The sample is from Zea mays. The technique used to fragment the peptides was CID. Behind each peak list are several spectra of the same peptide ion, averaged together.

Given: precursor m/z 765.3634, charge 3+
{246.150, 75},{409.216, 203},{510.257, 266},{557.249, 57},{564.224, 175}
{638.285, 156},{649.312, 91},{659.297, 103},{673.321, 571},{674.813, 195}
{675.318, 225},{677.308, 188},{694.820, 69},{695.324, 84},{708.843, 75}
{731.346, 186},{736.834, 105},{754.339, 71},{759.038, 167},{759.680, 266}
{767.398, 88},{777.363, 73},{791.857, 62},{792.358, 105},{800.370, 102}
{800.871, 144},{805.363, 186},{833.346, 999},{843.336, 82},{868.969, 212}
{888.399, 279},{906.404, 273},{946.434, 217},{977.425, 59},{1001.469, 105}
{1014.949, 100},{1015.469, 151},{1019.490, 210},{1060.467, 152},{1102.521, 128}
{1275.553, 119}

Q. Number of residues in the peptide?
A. It has 19 residues.

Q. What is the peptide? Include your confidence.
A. FTADELQTLTNNLC[Carbamidomethyl]YTYAR, 99%

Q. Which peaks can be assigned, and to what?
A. y2 246.150; y3 409.216; y4 510.257; b5 564.224; y10^2 638.285; a6 649.312; b6-18 659.297; y5 673.321; b6 677.308; y11^2 694.820; y11^2 isotope 695.324; y12-17^2 736.834; parent-17^3 759.680; a7 777.363; y13-18^2 800.370; y13-17^2 800.871; b7 805.363; y6 833.346; b8-18 888.399; b8 906.404; y7 946.434; b9-18 1001.469; y17-17^2 1014.949; b9 1019.490; y8 1060.467; b10-18 1102.521; y10 1275.553

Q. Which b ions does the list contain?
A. b5, b6, b7, b8 and b9.

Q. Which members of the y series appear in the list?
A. y2, y3, y4, y5, y6, y7, y8, y10 and y11.

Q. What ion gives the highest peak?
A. m/z 833.346: y6, the last 6 residues (CYTYAR), charge 1+.